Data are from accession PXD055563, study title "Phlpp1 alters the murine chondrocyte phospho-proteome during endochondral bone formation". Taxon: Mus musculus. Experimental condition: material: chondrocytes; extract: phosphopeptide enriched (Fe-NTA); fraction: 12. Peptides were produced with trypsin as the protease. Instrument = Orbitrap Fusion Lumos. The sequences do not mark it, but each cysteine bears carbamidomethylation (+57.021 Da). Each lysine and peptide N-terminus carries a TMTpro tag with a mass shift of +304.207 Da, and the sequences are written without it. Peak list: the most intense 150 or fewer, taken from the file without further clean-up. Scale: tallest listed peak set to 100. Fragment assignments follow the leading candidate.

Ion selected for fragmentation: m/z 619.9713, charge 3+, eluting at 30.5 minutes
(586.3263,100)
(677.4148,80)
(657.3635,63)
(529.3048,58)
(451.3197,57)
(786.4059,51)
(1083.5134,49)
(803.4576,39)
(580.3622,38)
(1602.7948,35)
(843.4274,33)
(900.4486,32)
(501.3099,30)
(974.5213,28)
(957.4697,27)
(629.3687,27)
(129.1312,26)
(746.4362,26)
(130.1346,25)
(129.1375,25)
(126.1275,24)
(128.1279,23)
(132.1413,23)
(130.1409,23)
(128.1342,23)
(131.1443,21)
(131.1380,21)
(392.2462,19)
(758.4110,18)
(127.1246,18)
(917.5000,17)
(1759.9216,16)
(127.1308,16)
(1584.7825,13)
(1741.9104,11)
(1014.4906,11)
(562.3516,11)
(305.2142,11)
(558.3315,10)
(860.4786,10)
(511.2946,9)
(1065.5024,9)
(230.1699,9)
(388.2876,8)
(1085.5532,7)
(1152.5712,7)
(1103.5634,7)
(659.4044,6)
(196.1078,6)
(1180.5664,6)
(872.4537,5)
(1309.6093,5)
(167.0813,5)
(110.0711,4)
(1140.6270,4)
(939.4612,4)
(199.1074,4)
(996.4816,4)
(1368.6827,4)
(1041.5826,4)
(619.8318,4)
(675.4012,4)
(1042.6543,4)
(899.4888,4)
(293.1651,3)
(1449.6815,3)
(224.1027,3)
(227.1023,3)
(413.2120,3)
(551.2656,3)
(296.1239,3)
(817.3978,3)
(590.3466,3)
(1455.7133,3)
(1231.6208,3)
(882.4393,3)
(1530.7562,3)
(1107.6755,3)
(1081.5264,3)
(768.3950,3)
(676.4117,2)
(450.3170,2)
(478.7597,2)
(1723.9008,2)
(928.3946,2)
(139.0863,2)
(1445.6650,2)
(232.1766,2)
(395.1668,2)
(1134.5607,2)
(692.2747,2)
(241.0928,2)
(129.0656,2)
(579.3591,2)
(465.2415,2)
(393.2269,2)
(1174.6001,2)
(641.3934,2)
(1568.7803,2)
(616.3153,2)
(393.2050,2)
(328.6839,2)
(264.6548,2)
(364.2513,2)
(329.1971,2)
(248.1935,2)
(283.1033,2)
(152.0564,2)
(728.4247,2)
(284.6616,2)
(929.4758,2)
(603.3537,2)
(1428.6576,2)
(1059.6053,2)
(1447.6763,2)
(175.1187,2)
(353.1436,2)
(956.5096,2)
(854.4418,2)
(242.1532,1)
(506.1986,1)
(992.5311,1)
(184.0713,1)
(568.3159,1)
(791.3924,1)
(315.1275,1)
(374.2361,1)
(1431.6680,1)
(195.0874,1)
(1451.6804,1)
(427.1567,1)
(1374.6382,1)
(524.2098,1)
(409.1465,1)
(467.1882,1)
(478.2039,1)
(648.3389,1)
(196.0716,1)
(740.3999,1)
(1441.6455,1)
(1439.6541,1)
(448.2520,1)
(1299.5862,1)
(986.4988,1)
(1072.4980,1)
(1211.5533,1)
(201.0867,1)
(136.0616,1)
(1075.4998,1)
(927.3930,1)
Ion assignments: 586.3263 is b(3); 677.4148 is y(3); 657.3635 is b(4); 529.3048 is b(2); 451.3197 is y(1); 786.4059 is b(5); 1083.5134 is b(10)-H3PO4; 803.4576 is y(5)-H3PO4; 580.3622 is y(2); 843.4274 is b(6); 900.4486 is b(7); 501.3099 is a(2); 974.5213 is y(8)-H3PO4; 957.4697 is b(8); 629.3687 is a(4); 129.1312 is reporter; 746.4362 is y(4)-H3PO4; 130.1346 is reporter; 129.1375 is reporter; 126.1275 is reporter; 128.1279 is reporter; 132.1413 is reporter; 130.1409 is reporter; 128.1342 is reporter; 131.1443 is reporter; 131.1380 is reporter; 392.2462 is b(1); 758.4110 is a(5); 127.1246 is reporter; 917.5000 is y(7)-H3PO4; 127.1308 is reporter; 1014.4906 is b(9); 562.3516 is y(2)-H2O; 305.2142 is cleaved tag; 558.3315 is a(3); 860.4786 is y(6)-H3PO4; 511.2946 is b(2)-H2O; 1103.5634 is y(9)-H3PO4; 659.4044 is y(3)-H2O; 1180.5664 is b(11)-H3PO4; 872.4537 is a(7); 1309.6093 is b(12)-H3PO4; 110.0711 is immonium H; 939.4612 is b(8)-H2O; 199.1074 is int PE-CO; 996.4816 is b(9)-H2O; 1368.6827 is y(12)-H3PO4; 227.1023 is int PE; 413.2120 is b(6)-H2O++; 1231.6208 is y(11)-H3PO4; 882.4393 is b(7)-H2O; 768.3950 is b(5)-H2O; 395.1668 is int HGAE; 129.0656 is int GA; 1174.6001 is y(10)-H3PO4; 616.3153 is y(11)-H3PO4++; 364.2513 is a(1); 284.6616 is b(3)-H2O++; 929.4758 is a(8); 568.3159 is b(3)-H2O; 315.1275 is int GAEG; 195.0874 is int HG; 986.4988 is a(9); 1072.4980 is y(8); 201.0867 is int AE
Call: SHGAEGGGGS[Phospho]PEK
Certainty: 0.99
Modified residues: phosphorylation on S10
Elemental formula: C62[13C]14H123N18[15N]4O29P
Monoisotopic mass: 1856.8915 Da
Precursor mass error: +0.3 ppm
Explained intensity: 81%
Protein: Ubiquitin carboxyl-terminal hydrolase MINDY-1 (Mindy1, Q76LS9)
Organism: Mus musculus
Neutral mass: 1856.892 Da
Residues the ladder does not order: none